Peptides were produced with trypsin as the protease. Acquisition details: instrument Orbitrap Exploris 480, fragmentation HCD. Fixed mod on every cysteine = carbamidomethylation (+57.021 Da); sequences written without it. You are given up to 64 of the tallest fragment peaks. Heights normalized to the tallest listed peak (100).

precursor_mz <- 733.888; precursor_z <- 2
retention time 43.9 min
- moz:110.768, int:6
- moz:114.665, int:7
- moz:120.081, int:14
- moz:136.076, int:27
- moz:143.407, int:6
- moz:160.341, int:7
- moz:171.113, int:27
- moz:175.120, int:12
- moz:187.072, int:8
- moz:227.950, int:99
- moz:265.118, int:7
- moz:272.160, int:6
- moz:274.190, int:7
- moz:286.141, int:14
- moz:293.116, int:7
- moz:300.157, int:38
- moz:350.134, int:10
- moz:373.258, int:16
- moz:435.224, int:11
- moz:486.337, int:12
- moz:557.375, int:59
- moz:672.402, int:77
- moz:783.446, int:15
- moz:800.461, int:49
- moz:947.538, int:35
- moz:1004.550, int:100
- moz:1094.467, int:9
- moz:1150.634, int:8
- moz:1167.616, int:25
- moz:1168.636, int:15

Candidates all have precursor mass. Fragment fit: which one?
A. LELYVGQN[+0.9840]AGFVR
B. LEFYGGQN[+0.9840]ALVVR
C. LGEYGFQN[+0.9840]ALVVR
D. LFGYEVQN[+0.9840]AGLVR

(C)

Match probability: 0.99
Marked peaks:
1004.55  y9
672.40  y6
557.38  y5
800.46  y7
300.16  b3
947.54  y8
136.08  immonium Y
171.11  b2
1167.62  y10
373.26  y3
783.45  y7-NH3
120.08  immonium F
175.12  y1
486.34  y4
350.13  int. GEY
187.07  int. GE
265.12  int. EY-CO
293.12  int. EY
274.19  y2
272.16  a3